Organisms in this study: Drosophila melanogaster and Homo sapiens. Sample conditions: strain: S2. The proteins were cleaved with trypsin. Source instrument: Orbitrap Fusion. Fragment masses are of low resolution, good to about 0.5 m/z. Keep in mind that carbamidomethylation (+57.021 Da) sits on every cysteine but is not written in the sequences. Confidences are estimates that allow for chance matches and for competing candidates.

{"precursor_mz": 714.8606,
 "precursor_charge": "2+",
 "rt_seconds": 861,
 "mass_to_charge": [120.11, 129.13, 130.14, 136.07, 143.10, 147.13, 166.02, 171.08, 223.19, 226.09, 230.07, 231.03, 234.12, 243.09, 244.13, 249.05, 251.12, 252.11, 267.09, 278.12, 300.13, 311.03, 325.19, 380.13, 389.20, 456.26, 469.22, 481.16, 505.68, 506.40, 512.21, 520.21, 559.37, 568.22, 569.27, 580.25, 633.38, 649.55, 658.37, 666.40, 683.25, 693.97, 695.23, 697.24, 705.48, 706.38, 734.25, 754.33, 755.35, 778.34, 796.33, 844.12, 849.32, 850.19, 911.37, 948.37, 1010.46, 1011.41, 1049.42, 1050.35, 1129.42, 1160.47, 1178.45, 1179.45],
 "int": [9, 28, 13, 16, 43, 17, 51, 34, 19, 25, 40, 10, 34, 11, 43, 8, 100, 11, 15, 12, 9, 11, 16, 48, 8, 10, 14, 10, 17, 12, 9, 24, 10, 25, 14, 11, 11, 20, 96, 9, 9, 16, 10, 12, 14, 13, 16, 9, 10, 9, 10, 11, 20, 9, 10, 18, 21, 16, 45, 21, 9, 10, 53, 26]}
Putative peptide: IHETVDTINQMK [secure]
Mods: none
Calculated monoisotopic mass: 1427.7079 Da
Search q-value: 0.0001
Species: Drosophila melanogaster
Stretches of unproven order: N9-Q10
Marked peaks: y1-H2O 129.13; y1 147.13; a2 223.19; b2 251.12; y2 278.12; b3 380.13; b4 481.16; y4 520.21; b5 580.25; y5 633.38; y11^2+ 658.37; b6 695.23; y6 734.25; b7-H2O 778.34; b7 796.33; y7 849.32; y7 isotope 850.19; y8 948.37; y9 1049.42; y9 isotope 1050.35; y10-H2O 1160.47; y10 1178.45; y10 isotope 1179.45